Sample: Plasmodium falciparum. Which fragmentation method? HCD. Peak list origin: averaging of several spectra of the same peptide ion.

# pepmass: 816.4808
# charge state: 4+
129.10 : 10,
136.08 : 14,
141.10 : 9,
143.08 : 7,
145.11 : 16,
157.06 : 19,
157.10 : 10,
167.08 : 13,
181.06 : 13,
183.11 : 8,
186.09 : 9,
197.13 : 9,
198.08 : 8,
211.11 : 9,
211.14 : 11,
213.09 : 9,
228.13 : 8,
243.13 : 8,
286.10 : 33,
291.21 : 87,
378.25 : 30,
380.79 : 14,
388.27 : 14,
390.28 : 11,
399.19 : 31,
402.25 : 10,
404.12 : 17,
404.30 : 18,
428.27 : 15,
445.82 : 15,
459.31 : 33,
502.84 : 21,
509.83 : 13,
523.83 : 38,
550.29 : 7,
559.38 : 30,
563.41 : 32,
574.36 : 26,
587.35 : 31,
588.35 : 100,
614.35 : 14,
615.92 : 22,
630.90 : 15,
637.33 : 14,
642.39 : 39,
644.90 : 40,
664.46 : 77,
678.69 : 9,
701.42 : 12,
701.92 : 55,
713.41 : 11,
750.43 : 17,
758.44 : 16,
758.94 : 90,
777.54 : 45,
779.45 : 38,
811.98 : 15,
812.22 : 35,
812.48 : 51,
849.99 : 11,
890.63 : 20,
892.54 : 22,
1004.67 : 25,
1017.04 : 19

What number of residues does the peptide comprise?
Its length is 21 residues.

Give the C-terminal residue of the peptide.
Lysine, symbol K.

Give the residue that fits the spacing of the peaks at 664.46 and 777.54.
Observed difference: 113.08. Matching residue: leucine or isoleucine (L/I). Residue mass: 113.08.

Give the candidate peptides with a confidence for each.
[iTRAQ4plex]-K[iTRAQ4plex]K[iTRAQ4plex]VEEELNNIC[Carbamidomethyl]QDILNLLTK[iTRAQ4plex]K[iTRAQ4plex] 99%

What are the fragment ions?
145.11 whole tag, 228.13 LN internal, 243.13 EL internal, 291.21 y1, 404.12 C[Carbamidomethyl]QD internal, 445.82 y5^2, 459.31 b4^2, 502.84 y6^2, 523.83 b5^2, 559.38 y7^2, 563.41 y2, 588.35 b6^2, 615.92 y8^2, 644.90 b7^2, 664.46 y3, 701.92 b8^2, 750.43 b9-NH3^2, 758.94 b9^2, 777.54 y4, 811.98 precursor-H2O^4, 812.22 precursor-NH3^4, 812.48 precursor-NH3^4 iso1, 890.63 y5, 1004.67 y6, 1017.04 b13^2

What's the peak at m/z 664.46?
Assignment for m/z 664.46: y3, i.e. the last 3 residues (TKK), charge 1+.